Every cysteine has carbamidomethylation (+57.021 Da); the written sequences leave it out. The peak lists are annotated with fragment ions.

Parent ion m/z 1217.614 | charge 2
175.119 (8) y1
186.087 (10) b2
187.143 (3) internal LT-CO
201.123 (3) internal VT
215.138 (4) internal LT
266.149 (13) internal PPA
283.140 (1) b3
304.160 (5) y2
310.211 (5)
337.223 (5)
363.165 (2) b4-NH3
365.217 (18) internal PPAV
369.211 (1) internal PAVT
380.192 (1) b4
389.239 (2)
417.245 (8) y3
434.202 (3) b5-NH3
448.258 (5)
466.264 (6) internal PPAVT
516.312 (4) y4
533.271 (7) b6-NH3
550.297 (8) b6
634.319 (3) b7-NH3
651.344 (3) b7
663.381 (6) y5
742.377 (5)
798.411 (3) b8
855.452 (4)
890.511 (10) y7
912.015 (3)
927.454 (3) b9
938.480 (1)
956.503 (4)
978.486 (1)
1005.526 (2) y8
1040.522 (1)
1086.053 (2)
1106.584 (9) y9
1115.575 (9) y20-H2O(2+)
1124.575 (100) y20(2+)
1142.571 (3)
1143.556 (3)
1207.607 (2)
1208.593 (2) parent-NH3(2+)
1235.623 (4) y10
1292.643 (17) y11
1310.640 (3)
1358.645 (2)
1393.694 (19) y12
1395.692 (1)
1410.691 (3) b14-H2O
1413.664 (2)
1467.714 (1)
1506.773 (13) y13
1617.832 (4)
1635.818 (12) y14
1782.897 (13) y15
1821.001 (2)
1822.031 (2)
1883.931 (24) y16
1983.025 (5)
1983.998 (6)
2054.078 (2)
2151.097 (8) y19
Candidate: ANPPAVTFELTGETDNIFVIER at M+1 90%
PTMs: none; Molecular formula: C109H169N27O36; Bond coverage: 18 of 21; Source protein: Cadherin-17 (CDH17, Q12864); Location: 53-74; Taxon: Homo sapiens; Neutral mass: 2433.213 Da (M+1 peak)

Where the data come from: Source organism: Homo sapiens. Sample conditions: material: colon mucosal biopsy (sigmoid colon); clinical group: healthy; treatment: RNAlater; time: 0 min before stabilization; method: label-free nanoLC-MS/MS, Q Exactive Plus, positive HCD. Proteins were proteolysed with trypsin. The method of fragmentation was HCD.